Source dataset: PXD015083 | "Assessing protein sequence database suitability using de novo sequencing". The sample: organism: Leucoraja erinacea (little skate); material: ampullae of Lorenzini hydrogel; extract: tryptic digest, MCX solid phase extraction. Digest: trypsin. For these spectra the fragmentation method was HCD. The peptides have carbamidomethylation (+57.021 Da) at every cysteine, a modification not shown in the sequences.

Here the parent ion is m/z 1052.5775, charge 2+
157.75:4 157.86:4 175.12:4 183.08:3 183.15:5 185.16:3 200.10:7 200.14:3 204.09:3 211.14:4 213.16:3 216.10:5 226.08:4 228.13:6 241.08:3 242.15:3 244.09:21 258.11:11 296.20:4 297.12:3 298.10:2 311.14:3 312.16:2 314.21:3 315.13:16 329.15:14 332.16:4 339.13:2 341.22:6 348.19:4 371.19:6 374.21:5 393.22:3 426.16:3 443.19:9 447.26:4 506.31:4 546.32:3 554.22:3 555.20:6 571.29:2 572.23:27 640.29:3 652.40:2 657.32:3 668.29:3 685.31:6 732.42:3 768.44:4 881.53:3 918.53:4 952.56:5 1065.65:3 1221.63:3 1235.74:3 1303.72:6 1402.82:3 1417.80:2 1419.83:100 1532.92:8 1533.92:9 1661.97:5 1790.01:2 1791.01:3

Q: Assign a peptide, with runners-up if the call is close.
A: NEAQEIPSGLLALYVLAFR (confidence 99%)

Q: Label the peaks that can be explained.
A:
mz,ion
175.12,y1
393.22,y3
506.31,y4
768.44,y6
881.53,y7
952.56,y8
1065.65,y9
1235.74,y11
1419.83,y13
1532.92,y14
1661.97,y15
1790.01,y16
244.09,b2
315.13,b3
443.19,b4
572.23,b5
685.31,b6
1402.82,y13-NH3
226.08,b2-H2O
297.12,b3-H2O
298.10,b3-NH3
426.16,b4-NH3
554.22,b5-H2O
555.20,b5-NH3
668.29,b6-NH3
216.10,a2
183.15,int. IP-CO
185.16,int. VL-CO
200.10,int. AQ
211.14,int. IP
213.16,int. VL
258.11,int. QE
311.14,int. EAQ-H2O
329.15,int. EAQ
371.19,int. QEI
447.26,int. ALYV
1533.92,y14 M+1
1791.01,y16 M+1

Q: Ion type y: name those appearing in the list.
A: y1, y3, y4, y6, y7, y8, y9, y11, y13, y14, y15 and y16.

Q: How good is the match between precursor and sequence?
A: m/z (calc) = 1052.5755; error = +1.9 ppm.